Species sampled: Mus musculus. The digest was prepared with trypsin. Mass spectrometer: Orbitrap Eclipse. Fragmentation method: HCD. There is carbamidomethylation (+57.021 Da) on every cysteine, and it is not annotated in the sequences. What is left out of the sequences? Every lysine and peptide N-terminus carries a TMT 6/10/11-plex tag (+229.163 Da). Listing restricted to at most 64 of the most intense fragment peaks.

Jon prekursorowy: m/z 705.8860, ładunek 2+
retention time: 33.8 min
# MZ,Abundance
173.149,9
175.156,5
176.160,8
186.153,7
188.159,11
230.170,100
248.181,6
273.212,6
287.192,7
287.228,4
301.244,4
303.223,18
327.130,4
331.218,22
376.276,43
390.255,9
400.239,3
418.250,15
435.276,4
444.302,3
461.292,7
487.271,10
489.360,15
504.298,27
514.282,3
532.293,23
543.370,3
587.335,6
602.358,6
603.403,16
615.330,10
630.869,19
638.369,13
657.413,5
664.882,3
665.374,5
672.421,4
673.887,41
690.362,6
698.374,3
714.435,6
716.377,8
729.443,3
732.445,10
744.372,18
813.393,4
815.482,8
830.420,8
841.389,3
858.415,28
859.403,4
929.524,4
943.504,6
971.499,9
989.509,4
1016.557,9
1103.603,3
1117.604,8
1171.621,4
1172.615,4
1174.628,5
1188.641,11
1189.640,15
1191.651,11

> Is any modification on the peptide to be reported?
Yes, the peptide carries oxidation on M4.

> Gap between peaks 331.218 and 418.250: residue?
A residue mass of 87.032, that of serine (S), matches the observed gap of 87.032.

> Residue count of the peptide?
Number of residues: 8.

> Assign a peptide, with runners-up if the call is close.
TSNM[Oxidation]ENIK
Assignment confidence: 0.99
Alternatives: none in contention

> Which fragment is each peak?
376.276 [y1] | 489.360 [y2] | 603.403 [y3] | 732.445 [y4] | 331.218 [b1] | 418.250 [b2] | 532.293 [b3] | 714.435 [y4-18] | 815.482 [y5-64] | 929.524 [y6-64] | 1016.557 [y7-64] | 400.239 [b2-18] | 514.282 [b3-18] | 615.330 [b4-64] | 744.372 [b5-64] | 858.415 [b6-64] | 971.499 [b7-64] | 303.223 [a1] | 390.255 [a2] | 504.298 [a3] | 673.887 [precursor-64^2] | 230.170 [cleaved tag]

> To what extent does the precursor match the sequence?
The theoretical value, m/z 705.8868, yields a relative error of -1.1 ppm.